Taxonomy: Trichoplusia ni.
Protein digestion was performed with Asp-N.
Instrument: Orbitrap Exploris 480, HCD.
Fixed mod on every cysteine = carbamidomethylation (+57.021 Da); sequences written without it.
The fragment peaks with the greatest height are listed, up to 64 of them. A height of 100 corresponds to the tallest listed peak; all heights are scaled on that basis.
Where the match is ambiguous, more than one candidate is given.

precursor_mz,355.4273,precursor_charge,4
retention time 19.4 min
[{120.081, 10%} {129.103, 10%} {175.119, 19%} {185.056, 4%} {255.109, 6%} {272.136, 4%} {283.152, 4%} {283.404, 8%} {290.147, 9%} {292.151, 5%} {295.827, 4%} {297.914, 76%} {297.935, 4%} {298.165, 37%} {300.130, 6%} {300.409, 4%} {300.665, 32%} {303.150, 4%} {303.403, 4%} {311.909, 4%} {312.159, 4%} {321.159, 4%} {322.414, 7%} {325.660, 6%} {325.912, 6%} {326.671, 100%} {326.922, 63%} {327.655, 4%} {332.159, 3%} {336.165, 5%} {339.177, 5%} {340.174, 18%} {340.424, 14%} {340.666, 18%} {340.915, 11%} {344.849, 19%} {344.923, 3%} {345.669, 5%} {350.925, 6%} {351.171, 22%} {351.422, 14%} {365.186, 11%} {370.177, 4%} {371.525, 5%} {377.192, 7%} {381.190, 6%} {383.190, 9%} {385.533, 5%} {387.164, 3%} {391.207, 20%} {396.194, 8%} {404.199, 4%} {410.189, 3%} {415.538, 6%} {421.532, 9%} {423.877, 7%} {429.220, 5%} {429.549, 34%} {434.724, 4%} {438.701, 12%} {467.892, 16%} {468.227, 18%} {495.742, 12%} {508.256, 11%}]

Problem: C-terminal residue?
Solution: R, that is, arginine.

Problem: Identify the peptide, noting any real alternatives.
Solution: DDRFREGPRDR
Match confidence: confident

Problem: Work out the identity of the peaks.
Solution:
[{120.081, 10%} [F immonium] {129.103, 10%} [?] {175.119, 19%} [y1+] {185.056, 4%} [?] {255.109, 6%} [?] {272.136, 4%} [y2-H2O+] {283.152, 4%} [?] {283.404, 8%} [?] {290.147, 9%} [y2+] {292.151, 5%} [y5-NH3++] {295.827, 4%} [y7+++] {297.914, 76%} [y9++++] {297.935, 4%} [?] {298.165, 37%} [y9++++ M+1] {300.130, 6%} [?] {300.409, 4%} [?] {300.665, 32%} [y5++] {303.150, 4%} [?] {303.403, 4%} [?] {311.909, 4%} [?] {312.159, 4%} [?] {321.159, 4%} [?] {322.414, 7%} [?] {325.660, 6%} [?] {325.912, 6%} [?] {326.671, 100%} [y10++++] {326.922, 63%} [y10++++ M+1] {327.655, 4%} [?] {332.159, 3%} [?] {336.165, 5%} [?] {339.177, 5%} [?] {340.174, 18%} [?] {340.424, 14%} [?] {340.666, 18%} [?] {340.915, 11%} [?] {344.849, 19%} [y8+++] {344.923, 3%} [?] {345.669, 5%} [b5++] {350.925, 6%} [precursor-H2O++++] {351.171, 22%} [precursor-NH3++++] {351.422, 14%} [precursor-NH3++++ M+1] {365.186, 11%} [y6++] {370.177, 4%} [?] {371.525, 5%} [?] {377.192, 7%} [b9+++] {381.190, 6%} [?] {383.190, 9%} [?] {385.533, 5%} [?] {387.164, 3%} [b3+] {391.207, 20%} [?] {396.194, 8%} [?] {404.199, 4%} [?] {410.189, 3%} [b6++] {415.538, 6%} [?] {421.532, 9%} [?] {423.877, 7%} [?] {429.220, 5%} [y3-NH3+] {429.549, 34%} [?] {434.724, 4%} [y7-NH3++] {438.701, 12%} [b7++] {467.892, 16%} [?] {468.227, 18%} [?] {495.742, 12%} [?] {508.256, 11%} [y8-NH3++]]